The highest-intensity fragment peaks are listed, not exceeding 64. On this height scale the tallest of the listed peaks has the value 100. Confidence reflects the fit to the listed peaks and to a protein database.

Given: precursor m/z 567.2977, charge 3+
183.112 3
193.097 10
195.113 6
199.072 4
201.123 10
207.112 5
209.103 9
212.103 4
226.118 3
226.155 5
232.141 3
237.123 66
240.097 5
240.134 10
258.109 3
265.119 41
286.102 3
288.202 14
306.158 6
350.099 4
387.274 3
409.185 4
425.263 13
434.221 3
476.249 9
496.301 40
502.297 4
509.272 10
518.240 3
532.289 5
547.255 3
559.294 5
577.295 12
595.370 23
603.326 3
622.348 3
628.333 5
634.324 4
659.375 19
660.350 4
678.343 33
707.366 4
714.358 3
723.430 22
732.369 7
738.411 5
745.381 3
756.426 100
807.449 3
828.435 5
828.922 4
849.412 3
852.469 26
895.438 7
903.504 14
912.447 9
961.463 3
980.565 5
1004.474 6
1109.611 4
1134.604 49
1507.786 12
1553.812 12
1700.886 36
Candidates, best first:
1) KSDM[Oxidation]LEKEQVAHIR	confident
Modified residues: oxidation on M4
Intensity explained: 21%
Taxon: Homo sapiens
Order not fixed by the main ion series: K1-L5, I13-R14
Labelled peaks: y4 (496.301); y7 (852.469); y5 (595.370); y6 (723.430); y2 (288.202); y3 (425.263); y13-CH4SO (1507.786); y8 (980.565); y9 (1109.611)

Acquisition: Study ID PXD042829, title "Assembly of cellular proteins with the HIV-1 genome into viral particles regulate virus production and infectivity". The sample derives from Homo sapiens. Sample details: strain: SupT1; material: Flag immunoprecipitate from cell lysate. Cleavage enzyme: trypsin. Run on Q Exactive. These are deconvoluted peaks, so an ion of higher charge, the precursor included, can appear at its 1+ m/z.